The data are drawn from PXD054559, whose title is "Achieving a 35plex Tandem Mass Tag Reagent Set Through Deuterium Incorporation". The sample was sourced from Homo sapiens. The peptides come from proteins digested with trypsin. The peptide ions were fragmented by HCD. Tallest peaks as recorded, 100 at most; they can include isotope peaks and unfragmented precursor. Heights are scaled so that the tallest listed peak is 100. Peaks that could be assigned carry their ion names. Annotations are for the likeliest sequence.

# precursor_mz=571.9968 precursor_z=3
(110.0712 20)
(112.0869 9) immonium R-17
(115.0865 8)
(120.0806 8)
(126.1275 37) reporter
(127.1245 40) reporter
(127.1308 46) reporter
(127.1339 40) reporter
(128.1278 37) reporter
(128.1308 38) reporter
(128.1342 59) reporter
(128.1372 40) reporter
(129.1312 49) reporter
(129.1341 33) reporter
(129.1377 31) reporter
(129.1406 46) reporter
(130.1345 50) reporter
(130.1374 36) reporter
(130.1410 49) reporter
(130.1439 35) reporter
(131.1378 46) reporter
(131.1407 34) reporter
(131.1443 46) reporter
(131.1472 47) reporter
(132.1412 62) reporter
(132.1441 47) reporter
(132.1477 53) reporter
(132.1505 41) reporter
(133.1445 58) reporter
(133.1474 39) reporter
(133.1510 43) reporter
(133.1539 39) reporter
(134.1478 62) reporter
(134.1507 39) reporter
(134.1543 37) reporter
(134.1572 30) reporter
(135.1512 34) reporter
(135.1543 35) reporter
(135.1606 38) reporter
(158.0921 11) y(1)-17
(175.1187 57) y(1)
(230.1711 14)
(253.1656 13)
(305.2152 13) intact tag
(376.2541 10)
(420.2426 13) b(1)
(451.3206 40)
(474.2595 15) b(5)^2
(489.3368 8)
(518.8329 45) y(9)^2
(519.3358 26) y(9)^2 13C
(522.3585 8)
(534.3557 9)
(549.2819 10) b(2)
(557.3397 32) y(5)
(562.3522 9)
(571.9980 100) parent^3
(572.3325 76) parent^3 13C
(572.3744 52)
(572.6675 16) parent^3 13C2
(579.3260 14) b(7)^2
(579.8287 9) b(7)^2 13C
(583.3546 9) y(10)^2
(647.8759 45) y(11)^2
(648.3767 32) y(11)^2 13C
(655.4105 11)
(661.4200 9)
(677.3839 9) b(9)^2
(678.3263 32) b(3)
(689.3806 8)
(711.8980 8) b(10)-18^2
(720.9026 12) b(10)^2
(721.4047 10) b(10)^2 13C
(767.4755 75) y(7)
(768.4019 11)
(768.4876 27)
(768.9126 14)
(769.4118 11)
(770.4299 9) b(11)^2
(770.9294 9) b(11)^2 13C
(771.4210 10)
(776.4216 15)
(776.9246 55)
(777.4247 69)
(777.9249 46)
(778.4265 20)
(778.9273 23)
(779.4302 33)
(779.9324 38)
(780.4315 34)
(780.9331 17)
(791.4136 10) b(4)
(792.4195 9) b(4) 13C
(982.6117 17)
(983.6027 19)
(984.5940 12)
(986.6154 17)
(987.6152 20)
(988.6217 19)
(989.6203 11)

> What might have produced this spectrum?
[TMTpro]-DEELRPLPVSVR (prob. 99%)

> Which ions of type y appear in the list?
y1, y5, y7, y9, y10 and y11.

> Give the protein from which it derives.
26S proteasome non-ATPase regulatory subunit 2 (PSMD2, Q13200), residues 834 to 845.

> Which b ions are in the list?
b1, b2, b3, b4, b5, b7, b9, b10 and b11.